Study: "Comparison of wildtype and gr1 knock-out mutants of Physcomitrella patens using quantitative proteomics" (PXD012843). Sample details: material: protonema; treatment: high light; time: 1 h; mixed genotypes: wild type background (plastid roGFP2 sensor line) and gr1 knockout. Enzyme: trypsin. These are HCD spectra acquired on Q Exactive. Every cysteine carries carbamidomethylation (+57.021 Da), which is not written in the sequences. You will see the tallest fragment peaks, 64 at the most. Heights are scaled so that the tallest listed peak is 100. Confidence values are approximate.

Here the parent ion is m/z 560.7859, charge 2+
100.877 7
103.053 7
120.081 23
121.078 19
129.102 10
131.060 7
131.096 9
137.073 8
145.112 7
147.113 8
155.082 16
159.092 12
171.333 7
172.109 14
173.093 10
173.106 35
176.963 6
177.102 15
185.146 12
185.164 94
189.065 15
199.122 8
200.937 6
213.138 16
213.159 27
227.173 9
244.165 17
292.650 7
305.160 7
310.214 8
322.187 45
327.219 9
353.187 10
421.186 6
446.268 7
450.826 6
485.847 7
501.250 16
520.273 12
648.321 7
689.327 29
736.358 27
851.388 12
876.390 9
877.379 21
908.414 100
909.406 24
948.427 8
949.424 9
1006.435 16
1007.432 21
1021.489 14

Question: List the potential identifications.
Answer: VLGDGELDFR
Estimated probability: 0.99
Other contenders: none

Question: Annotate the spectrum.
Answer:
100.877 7 ?
103.053 7 ?
120.081 23 Imm-F
121.078 19 ?
129.102 10 ?
131.060 7 ?
131.096 9 ?
137.073 8 ?
145.112 7 ?
147.113 8 ?
155.082 16 ?
159.092 12 ?
171.333 7 ?
172.109 14 ?
173.093 10 ?
173.106 35 ?
176.963 6 ?
177.102 15 ?
185.146 12 ?
185.164 94 a2
189.065 15 ?
199.122 8 ?
200.937 6 ?
213.138 16 ?
213.159 27 b2
227.173 9 ?
244.165 17 ?
292.650 7 ?
305.160 7 y2-NH3
310.214 8 ?
322.187 45 y2
327.219 9 ?
353.187 10 ?
421.186 6 ?
446.268 7 ?
450.826 6 ?
485.847 7 ?
501.250 16 ?
520.273 12 ?
648.321 7 ?
689.327 29 ?
736.358 27 y6
851.388 12 y7
876.390 9 ?
877.379 21 ?
908.414 100 y8
909.406 24 ?
948.427 8 ?
949.424 9 ?
1006.435 16 ?
1007.432 21 ?
1021.489 14 y9

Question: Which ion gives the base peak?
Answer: It is y8 at m/z 908.414: the last 8 residues (GDGELDFR), charge 1+.

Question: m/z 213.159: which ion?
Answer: The identity of the m/z 213.159 peak is b2: the first 2 residues (VL), charge 1+.

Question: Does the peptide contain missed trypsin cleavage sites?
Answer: No missed sites.

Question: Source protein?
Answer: Large ribosomal subunit protein uL15/eL18 domain-containing protein (PHYPA_024934, A0A2K1IUN4), residues 190 to 199.